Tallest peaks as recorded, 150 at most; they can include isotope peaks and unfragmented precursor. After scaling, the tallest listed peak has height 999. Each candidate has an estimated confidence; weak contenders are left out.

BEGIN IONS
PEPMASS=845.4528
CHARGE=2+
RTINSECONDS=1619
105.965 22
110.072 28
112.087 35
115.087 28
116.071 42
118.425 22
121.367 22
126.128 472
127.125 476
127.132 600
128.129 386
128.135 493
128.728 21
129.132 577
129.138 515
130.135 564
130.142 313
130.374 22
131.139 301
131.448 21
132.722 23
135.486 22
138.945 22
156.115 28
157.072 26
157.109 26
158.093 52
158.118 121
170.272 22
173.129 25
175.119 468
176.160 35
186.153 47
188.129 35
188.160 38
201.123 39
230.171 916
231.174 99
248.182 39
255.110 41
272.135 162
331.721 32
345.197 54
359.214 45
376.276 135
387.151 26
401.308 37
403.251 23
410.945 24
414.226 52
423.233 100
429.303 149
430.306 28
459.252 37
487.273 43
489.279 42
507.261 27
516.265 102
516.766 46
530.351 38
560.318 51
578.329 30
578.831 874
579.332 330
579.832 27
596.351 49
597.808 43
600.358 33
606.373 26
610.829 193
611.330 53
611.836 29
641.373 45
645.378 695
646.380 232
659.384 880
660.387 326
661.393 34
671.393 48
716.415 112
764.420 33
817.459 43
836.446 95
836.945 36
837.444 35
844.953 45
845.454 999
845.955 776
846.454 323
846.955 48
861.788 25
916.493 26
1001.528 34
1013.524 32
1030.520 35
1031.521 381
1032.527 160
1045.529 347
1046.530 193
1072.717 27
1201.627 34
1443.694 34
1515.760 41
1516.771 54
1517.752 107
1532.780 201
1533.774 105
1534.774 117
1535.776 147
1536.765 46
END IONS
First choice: [TMT6plex]-KATDAEADVASLNR 80%; or K[TMT6plex]ATDAEADVASLNR 15%
Same sequence; the site is what is uncertain.
Fragment matches, assuming the first: 112.087 = imm R-NH3 | 126.128 = reporter | 127.125 = reporter | 127.132 = reporter | 128.129 = reporter | 128.135 = reporter | 129.132 = reporter | 129.138 = reporter | 130.135 = reporter | 130.142 = reporter | 131.139 = reporter | 157.109 = y1-H2O | 158.093 = y1-NH3 | 173.129 = SL-CO internal | 175.119 = y1 | 201.123 = SL internal | 230.171 = intact tag | 231.174 = intact tag iso1 | 272.135 = y2-NH3 | 387.151 = DAEA internal | 401.308 = a2 | 414.226 = y8-H2O++ | 423.233 = y8++ | 429.303 = b2 | 430.306 = b2 iso1 | 489.279 = y4 | 507.261 = b8-H2O++ | 516.265 = b8++ | 516.766 = b8++ iso1 | 530.351 = b3 | 560.318 = y5 | 641.373 = y6-H2O | 645.378 = b4 | 646.380 = b4 iso1 | 659.384 = y6 | 660.387 = y6 iso1 | 661.393 = y6 iso2 | 716.415 = b5 | 836.446 = parent-H2O++ | 836.945 = parent-H2O++ iso1 | 837.444 = parent-H2O++ iso2 | 845.454 = parent++ | 845.955 = parent++ iso1 | 846.454 = parent++ iso2 | 846.955 = parent++ iso3 | 916.493 = b7 | 1031.521 = b8 | 1032.527 = b8 iso1 | 1045.529 = y10 | 1046.530 = y10 iso1 | 1201.627 = b10

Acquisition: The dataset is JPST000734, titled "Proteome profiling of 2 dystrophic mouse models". The origin of the sample is Mus musculus. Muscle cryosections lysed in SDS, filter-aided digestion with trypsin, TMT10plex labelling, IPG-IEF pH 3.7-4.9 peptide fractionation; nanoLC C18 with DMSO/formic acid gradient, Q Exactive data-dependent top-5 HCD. Conditions of this sample: strain: C57BL/6 background; material: tibialis anterior muscle; health: mixed: healthy and Duchenne muscular dystrophy models; time: 16 weeks of age; multiplexed genotypes: wild type, mdx, mdx52 (3 mice each); fraction: IEF fraction 48. Proteins were digested with trypsin. MS2 spectra: HCD, acquired on Q Exactive.